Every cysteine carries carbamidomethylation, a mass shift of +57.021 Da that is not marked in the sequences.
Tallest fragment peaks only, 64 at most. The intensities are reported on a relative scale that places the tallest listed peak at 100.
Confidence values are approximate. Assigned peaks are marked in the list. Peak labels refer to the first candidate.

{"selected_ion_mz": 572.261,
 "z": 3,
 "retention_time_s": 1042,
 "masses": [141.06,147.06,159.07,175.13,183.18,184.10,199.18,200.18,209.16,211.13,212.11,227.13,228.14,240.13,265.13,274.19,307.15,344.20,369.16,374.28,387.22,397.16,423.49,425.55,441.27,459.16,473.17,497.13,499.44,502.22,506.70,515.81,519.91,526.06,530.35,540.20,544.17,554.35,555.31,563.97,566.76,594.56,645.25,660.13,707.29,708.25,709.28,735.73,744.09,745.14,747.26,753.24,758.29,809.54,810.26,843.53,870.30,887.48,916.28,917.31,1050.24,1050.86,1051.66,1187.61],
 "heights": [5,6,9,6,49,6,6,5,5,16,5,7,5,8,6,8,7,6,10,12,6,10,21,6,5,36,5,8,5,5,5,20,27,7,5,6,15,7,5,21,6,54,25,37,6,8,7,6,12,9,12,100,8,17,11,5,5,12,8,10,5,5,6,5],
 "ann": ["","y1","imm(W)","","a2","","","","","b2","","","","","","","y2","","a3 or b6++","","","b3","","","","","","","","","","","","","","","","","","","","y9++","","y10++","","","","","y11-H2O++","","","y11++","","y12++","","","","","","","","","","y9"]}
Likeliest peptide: PIWMHAEEREECK
Confidence in the match: firm
Modifications: only the fixed ones; Formula: C73H111N21O23S2; Theoretical neutral mass: 1713.7603 Da; Share of listed intensity explained: 42%; Bond coverage: 6 of 12; Protein match: Kinesin light chain 1 (KLC1, Q07866); Position in protein: 425-437; Order not shown by the fragments: H5-E11

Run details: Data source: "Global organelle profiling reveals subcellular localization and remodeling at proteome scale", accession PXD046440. Species in the dataset: Homo sapiens and Human coronavirus OC43. Experimental condition: strain: HEK293; material: cells. The protease here was trypsin. The instrument was Orbitrap Fusion Lumos, and the fragmentation method was HCD. Expect fragment mass errors of up to 0.5 m/z.